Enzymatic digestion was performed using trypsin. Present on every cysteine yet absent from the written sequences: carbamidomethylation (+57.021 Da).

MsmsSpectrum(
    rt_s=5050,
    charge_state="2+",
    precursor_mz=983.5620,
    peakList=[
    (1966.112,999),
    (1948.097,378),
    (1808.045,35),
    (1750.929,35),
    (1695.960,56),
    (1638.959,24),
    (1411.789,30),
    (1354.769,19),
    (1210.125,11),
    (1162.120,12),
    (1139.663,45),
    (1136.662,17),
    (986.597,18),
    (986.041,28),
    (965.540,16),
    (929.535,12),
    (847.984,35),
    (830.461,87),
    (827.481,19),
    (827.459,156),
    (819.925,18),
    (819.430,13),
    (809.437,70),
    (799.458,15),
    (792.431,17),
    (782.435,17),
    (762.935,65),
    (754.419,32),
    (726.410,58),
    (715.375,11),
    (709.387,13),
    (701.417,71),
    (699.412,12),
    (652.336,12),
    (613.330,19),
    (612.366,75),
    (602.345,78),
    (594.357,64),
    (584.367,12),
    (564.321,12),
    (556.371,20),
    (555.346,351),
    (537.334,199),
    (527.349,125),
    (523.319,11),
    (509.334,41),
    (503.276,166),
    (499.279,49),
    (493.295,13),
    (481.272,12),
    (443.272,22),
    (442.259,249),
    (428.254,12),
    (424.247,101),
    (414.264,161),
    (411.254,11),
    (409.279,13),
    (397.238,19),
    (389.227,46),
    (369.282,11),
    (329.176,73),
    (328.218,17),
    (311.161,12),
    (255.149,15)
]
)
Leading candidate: GTLGLIGNTPLVEVINVEK [99%]
Elemental formula: C88H152N22O28
Mass error: -2.6 ppm
Share of listed intensity explained: 66%
Bonds covered: 12 of 18
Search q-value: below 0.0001
Residues the ladder does not order: G1-T2, P10-L11, I15-K19
Peak assignments: b4 = 329.18; b5 = 442.26; a6 = 527.35; b6-H2O = 537.33; b6 = 555.35; b7-H2O = 594.36; y5 = 602.35; b7 = 612.37; y6 = 701.42; b8-NH3 = 709.39; b8 = 726.41; y14-NH3^2 = 754.42; y14^2 = 762.94; b9-H2O = 809.44; b9 = 827.46; y7 = 830.46; y16^2 = 847.98; y8 = 929.54; b12 = 1136.66; y10 = 1139.66; y12 = 1354.77; y13 = 1411.79; y17 = 1808.05; parent = 1966.11